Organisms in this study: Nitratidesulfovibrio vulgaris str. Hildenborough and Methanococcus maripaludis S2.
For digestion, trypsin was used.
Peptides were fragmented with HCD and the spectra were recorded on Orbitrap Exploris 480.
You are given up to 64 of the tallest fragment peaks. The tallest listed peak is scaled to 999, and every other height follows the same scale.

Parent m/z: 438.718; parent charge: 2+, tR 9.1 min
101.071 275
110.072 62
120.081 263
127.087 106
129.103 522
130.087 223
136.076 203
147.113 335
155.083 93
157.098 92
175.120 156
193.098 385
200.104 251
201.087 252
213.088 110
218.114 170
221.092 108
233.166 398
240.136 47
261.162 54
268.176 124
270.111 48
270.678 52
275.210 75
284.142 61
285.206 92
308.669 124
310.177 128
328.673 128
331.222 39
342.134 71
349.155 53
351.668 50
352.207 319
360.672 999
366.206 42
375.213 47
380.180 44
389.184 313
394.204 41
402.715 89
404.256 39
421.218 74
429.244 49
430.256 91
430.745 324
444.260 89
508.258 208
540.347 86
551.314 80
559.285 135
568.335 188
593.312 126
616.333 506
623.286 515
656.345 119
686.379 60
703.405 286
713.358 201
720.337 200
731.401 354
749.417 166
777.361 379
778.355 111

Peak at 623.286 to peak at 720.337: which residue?
The gap comes to 97.051. The residue that fits is proline (P), residue mass 97.053.

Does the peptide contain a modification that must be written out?
Yes, the peptide carries oxidation on M6.

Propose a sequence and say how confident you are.
VGPDSM(ox)VR [very high]

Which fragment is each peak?
129.103 a2 | 157.098 b2 | 175.120 y1 | 270.111 internal GPD | 328.673 y6-CH4SO++ | 351.668 y6-H2O++ | 360.672 y6++ | 380.180 y7-H2O++ | 389.184 y7++ | 444.260 y4-CH4SO | 508.258 y4 | 559.285 y5-CH4SO | 623.286 y5 | 656.345 y6-CH4SO | 713.358 y7-CH4SO | 720.337 y6 | 777.361 y7

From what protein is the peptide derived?
Uncharacterized protein (DVU_2652, Q728F1, Nitratidesulfovibrio vulgaris), residues 55 to 62.

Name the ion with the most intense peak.
Assignment for m/z 360.672: y6++, i.e. the last 6 residues (PDSMVR), charge 2+.

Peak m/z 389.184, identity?
The peak at m/z 389.184 belongs to y7++, i.e. the last 7 residues (GPDSMVR), charge 2+.

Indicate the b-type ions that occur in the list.
b2.